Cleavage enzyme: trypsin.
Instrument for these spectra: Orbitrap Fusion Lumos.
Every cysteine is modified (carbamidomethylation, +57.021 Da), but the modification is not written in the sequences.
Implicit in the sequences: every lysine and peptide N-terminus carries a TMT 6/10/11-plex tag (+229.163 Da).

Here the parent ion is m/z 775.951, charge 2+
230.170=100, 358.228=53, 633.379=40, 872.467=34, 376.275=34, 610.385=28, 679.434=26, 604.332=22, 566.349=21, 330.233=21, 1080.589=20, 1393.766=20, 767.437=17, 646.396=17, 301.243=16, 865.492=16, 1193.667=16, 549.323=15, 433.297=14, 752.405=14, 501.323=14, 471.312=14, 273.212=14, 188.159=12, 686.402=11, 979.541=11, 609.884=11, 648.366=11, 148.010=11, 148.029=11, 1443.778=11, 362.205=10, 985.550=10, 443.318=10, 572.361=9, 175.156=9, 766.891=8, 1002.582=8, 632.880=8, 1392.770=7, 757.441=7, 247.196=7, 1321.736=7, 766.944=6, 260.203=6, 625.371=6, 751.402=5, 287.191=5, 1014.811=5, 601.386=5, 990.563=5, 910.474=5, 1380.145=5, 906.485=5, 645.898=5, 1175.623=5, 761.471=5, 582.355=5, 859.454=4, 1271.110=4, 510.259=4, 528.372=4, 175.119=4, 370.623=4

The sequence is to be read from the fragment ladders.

The precursor ion at m/z 775.951 carries charge 2+, so its neutral mass is 1549.887 Da.

The y-ion series, read from the C-terminus, with a start of 19.018 (water plus a proton):
y1 376.275: +357.257 = K(+229.16)
y2 566.349: +190.074 = W(+3.99)
y3 679.434: +113.085 = L/I
y5 865.492: +186.058 = tentatively A + D, or E + G, order unknown
y6 979.541: +114.049 = N
y7 1080.589: +101.048 = T
y8 1193.667: +113.078 = L/I
From the last y ion to the whole peptide (MH+): 357.23 = Q with the terminal +229.16

b ladder, starting at 1.007 for a proton, read from the N-terminus:
b1 358.228: +357.221 = Q with the terminal +229.16
b2 471.312: +113.084 = L/I
b3 572.361: +101.049 = T
b4 686.402: +114.041 = N
b5 757.441: +71.039 = A
b6 872.467: +115.026 = D
b7 985.550: +113.083 = L/I
b8 1175.623: +190.073 = W(+3.99)
The last b ion falls 357.26 short of MH+ minus water, which corresponds to K(+229.16)

The peptide in the match is QITNADLW[Trp->Kynurenin]K, at 1549.887 Da by calculation. The ladders do not distinguish L from I.

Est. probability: 90%
Labelled peaks: 376.275 -> y1 +K, 566.349 -> y2 +W[Trp->Kynurenin], 679.434 -> y3 +L, 865.492 -> y5 +AD, 979.541 -> y6 +N, 1080.589 -> y7 +T, 1193.667 -> y8 +I, 358.228 -> b1 +Q, 471.312 -> b2 +I, 572.361 -> b3 +T, 686.402 -> b4 +N, 757.441 -> b5 +A, 872.467 -> b6 +D, 985.550 -> b7 +L, 1175.623 -> b8 +W[Trp->Kynurenin], 549.323 -> y2-NH3, 330.233 -> a1, 443.318 -> a2, 766.944 -> parent-H2O++, 767.437 -> parent-NH3++, 230.170 -> whole tag